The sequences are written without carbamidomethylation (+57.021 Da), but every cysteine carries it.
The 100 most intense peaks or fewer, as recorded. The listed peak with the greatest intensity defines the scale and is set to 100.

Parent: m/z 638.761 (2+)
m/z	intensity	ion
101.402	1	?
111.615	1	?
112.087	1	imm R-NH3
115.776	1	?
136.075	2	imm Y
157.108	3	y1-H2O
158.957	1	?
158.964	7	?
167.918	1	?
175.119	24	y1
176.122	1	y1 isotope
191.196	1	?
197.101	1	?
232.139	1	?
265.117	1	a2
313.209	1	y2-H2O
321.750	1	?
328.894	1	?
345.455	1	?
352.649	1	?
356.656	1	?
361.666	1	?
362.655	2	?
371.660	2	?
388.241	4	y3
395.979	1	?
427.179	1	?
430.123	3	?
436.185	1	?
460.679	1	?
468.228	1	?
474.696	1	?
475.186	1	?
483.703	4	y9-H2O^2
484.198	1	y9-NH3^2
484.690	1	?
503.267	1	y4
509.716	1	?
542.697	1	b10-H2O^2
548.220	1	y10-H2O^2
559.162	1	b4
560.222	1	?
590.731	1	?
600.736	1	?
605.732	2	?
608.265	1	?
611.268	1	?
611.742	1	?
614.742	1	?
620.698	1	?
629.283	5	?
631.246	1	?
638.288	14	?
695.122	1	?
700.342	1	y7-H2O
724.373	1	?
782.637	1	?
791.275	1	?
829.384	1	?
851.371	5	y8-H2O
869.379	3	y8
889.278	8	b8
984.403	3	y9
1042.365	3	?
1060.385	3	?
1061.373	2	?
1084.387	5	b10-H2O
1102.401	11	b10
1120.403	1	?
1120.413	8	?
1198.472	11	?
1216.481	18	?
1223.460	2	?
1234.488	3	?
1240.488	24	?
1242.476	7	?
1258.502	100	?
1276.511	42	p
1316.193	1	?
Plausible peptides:
#1 YEDESGADGRR with a sodium ion in place of a proton (+21.982 Da); the site is not settled (prob. 0.90)
Taxon: Candidatus Nitrosocaldus | Neutral mass: 1275.507 Da

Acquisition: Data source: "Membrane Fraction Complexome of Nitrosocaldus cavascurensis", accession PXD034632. Species sampled: Candidatus Nitrosocaldus cavascurensis. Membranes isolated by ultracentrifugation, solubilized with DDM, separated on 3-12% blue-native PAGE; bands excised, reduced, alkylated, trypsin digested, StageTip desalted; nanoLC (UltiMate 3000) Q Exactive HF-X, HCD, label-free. Sample details: material: cell membrane fraction; medium: freshwater medium with 1 mM ammonium chloride and 1 mM pyruvate; setting: bioreactor batch culture at 68 °C, pH 7.0; extract: n-dodecyl-beta-D-maltoside solubilized membrane proteins, blue-native PAGE gel bands. Proteolysis was carried out with trypsin. These are deconvoluted peaks, so an ion of higher charge, the precursor included, can appear at its 1+ m/z.